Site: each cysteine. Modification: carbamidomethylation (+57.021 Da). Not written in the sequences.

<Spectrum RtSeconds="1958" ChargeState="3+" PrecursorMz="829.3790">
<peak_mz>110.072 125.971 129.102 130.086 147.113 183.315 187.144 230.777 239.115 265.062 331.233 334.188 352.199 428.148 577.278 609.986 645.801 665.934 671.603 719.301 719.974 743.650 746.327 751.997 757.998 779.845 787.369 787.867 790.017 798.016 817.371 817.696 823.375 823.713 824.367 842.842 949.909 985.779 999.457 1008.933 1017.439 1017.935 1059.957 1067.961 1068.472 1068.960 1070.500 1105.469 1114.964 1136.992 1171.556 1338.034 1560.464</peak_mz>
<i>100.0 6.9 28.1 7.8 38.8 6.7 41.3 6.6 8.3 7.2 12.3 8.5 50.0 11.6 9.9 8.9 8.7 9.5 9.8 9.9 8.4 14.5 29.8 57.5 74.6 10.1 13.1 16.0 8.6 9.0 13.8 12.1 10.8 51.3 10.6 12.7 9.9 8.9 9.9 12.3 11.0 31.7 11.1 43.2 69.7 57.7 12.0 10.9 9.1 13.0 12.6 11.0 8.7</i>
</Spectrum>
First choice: TLHTEDTDHQHTASHGEEEALK
Estimated confidence: high, 90%
Mods: none
Calculated monoisotopic mass: 2485.1106 Da
Matched intensity: 55%
Cleavages seen: 9 of 21
From protein: GATOR2 complex protein WDR59 (WDR59, Q6PJI9)
Location: 348-369
Species: Homo sapiens
Precursor neutral mass: 2485.115 Da
Order taken from the database: T1-L2, E5-D8, H9-H11, S14-E19, A20-L21
Labelled peaks: 110.072 [Imm-H], 757.998 [y20^3], 1068.472 [y19^2+i], 352.199 [b3], 1067.961 [y19^2], 187.144 [a2], 147.113 [y1], 129.102 [y1-H2O], 787.867 [y14^2+i], 787.369 [y14^2], 1171.556 [y11], 1008.933 [y18-NH3^2], 331.233 [y3], 1070.500 [y10], 1017.439 [y18^2], 823.375 [parent-H2O^3], 577.278 [y11-H2O^2], 999.457 [y9], 645.801 [y12-H2O^2], 334.188 [b3-H2O], 239.115 [internal HT], 130.086 [y1-NH3]

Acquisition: Material from Homo sapiens was analysed. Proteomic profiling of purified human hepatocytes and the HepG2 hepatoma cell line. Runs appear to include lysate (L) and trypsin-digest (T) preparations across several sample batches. Sample details: method: Q Exactive, LC-MS/MS. The peptides result from digestion with trypsin. Method used for fragmentation: HCD.